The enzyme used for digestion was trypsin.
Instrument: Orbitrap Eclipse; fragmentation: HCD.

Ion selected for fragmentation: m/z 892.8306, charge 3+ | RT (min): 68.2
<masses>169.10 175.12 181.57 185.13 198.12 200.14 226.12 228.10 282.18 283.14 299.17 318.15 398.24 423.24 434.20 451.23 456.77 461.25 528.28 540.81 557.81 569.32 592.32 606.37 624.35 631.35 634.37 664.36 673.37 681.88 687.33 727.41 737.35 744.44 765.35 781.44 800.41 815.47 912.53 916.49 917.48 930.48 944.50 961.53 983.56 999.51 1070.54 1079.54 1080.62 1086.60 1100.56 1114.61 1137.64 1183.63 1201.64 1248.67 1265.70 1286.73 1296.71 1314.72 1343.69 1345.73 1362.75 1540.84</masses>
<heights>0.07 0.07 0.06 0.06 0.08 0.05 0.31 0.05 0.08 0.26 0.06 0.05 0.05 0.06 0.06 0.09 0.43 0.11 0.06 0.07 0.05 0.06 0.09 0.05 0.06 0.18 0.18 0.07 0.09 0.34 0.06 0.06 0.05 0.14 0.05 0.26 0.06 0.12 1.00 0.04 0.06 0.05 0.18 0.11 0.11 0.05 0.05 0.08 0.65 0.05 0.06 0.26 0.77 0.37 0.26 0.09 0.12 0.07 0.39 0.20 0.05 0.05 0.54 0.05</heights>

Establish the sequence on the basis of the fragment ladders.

The precursor ion (m/z 892.8306, charge 3+) has a neutral mass of 2675.470 Da.

y ions in order from the C-terminus, measured from water plus a proton (19.018):
y1 175.12: +156.10 = R
y(n) 461.25: +286.13 = a gap that this step does not resolve
y(n) 631.35: +170.10 = possibly A + V, or G + L/I
y(n) 744.44: +113.09 = L/I
y(n) 815.47: +71.03 = A
y(n) 912.53: +97.06 = P
y(n) 983.56: +71.03 = A
y(n) 1080.62: +97.06 = P
y(n) 1137.64: +57.02 = G
y(n) 1265.70: +128.06 = Q
y(n) 1362.75: +97.05 = P
From the final y ion to the full peptide (MH+): 1313.73 = a gap that this step does not resolve

Reading from the N-terminal end, the b series starts at a proton (1.007):
b2 185.13: +184.12 = possibly A + L/I
b3 299.17: +114.04 = N
b4 398.24: +99.07 = V
b6 634.37: +236.13 = possibly H + V
b7 781.44: +147.07 = F
b8 944.50: +163.06 = Y
b(n) 1114.61: +170.11 = possibly A + V, or G + L/I
b(n) 1201.64: +87.03 = S
b(n) 1314.72: +113.08 = L/I

The steps fix [184.12 Da]NV[236.13 Da]FY[170.11 Da]SLPQGPAPAL[170.10 Da][286.13 Da]R, where a mass stands for residues that they leave open. L stands for leucine or isoleucine, which have the same mass.

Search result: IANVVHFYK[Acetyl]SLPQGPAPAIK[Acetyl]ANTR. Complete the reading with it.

IA weighs 184.121, for the gap of 184.12.
VH weighs 236.127, for the gap of 236.13.
K[Acetyl] weighs 170.106, for the gap of 170.11.
K[Acetyl] weighs 170.106, for the gap of 170.10.
ANT weighs 286.128, for the gap of 286.13.
Its calculated mass is 2675.455 Da, and the precursor gives 2675.470.

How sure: fairly confident, 90%
Ions assigned: y8 (912.53) | y11 (1137.64) | y10 (1080.62) | y13 (1362.75) | y8^2 (456.77) | b11-H2O (1296.71) | b10-H2O (1183.63) | y13^2 (681.88) | PQ internal (226.12) | b10 (1201.64) | b9 (1114.61) | b7 (781.44) | PQG internal (283.14) | b11 (1314.72) | b8 (944.50) | b6 (634.37) | y5 (631.35) | y6 (744.44) | y7 (815.47) | y12 (1265.70) | y9 (983.56) | y4 (461.25) | y12-NH3 (1248.67) | y13-NH3^2 (673.37) | PQGPA internal (451.23) | b10-H2O^2 (592.32) | PAI internal (282.18) | PQ-CO internal (198.12) | a11 (1286.73) | y10^2 (540.81) | y1 (175.12) | PA internal (169.10) | b3 (299.17) | y11^2 (569.32) | y6-NH3 (727.41) | y12-H2O^2 (624.35) | b2 (185.13) | b9^2 (557.81) | y13-NH3 (1345.73) | b4 (398.24) | a6 (606.37)